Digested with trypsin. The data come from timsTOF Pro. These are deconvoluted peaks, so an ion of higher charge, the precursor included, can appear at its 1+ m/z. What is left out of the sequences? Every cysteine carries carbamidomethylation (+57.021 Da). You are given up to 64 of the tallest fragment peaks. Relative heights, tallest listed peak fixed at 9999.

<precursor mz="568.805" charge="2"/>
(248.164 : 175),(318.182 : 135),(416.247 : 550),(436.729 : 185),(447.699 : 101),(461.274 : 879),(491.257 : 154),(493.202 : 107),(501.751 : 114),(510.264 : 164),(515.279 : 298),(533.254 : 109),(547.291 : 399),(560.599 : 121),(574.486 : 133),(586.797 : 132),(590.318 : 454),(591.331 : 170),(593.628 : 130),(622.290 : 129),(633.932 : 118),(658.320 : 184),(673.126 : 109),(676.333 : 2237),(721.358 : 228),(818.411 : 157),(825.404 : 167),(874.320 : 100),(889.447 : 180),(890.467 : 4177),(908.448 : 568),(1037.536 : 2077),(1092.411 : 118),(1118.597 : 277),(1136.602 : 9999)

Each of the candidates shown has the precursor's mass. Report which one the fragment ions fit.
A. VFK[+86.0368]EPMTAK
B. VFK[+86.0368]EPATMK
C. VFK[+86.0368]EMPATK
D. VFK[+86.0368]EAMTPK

C. Number of matched b and y ions: 7 for A, 6 for B, 11 for C and 6 for D.

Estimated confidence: 0.90
Explained peaks: {"y2": 248.164, "y4": 416.247, "y7-H2O^2+": 436.729, "b3": 461.274, "y8-H2O^2+": 510.264, "y5": 547.291, "b4": 590.318, "int(FK[+86.0368]EM)": 622.290, "y6-H2O": 658.320, "y6": 676.333, "b5": 721.358, "b6": 818.411, "b7": 889.447, "y7": 890.467, "y8": 1037.536, "parent": 1136.602}